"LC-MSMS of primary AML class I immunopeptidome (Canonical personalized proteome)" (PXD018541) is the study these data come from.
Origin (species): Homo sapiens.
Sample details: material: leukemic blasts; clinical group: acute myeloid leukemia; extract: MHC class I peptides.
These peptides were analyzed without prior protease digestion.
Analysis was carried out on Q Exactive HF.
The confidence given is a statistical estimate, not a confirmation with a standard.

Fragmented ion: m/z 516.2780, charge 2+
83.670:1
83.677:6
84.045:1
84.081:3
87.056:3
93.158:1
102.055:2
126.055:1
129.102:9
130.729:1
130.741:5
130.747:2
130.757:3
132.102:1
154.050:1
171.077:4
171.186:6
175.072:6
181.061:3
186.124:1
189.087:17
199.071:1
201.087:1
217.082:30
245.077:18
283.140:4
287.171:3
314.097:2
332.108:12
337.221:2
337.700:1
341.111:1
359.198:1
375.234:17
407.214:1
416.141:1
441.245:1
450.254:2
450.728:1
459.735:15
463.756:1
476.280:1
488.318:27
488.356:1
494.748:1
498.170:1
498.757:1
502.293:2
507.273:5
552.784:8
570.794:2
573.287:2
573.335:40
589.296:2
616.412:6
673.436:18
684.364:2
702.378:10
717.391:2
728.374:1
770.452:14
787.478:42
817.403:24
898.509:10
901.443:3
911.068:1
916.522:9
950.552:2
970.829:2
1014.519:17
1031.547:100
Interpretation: DENGKISRL, probability 99%
Calculated mass: 1030.5407 Da; Matched intensity: 57%; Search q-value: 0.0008; Taxon: Homo sapiens
Interpreted peaks:
- y_1, 132.102
- y_3, 375.234
- y_4, 488.318
- y_5, 616.412
- y_6, 673.436
- y_6++, 337.221
- y_7, 787.478
- y_8, 916.522
- b_2, 245.077
- b_4, 416.141
- b_8++, 450.728
- y_7-NH3, 770.452
- y_8-H2O, 898.509
- y_8-NH3++, 450.254
- b_3-H2O, 341.111
- a_2, 217.082
- p-H2O++, 507.273
- p, 1031.547
- imm(E-H2O), 84.045
- imm(K-NH3), 84.081
- imm(N), 87.056
- imm(E), 102.055
Probable second peptide in the scan: SEDEPTRSL, charge 2, m/z 517.24; its peaks: b_3 332.108, y_4 476.280, y_5 573.335, y_6 702.378, y_7 817.403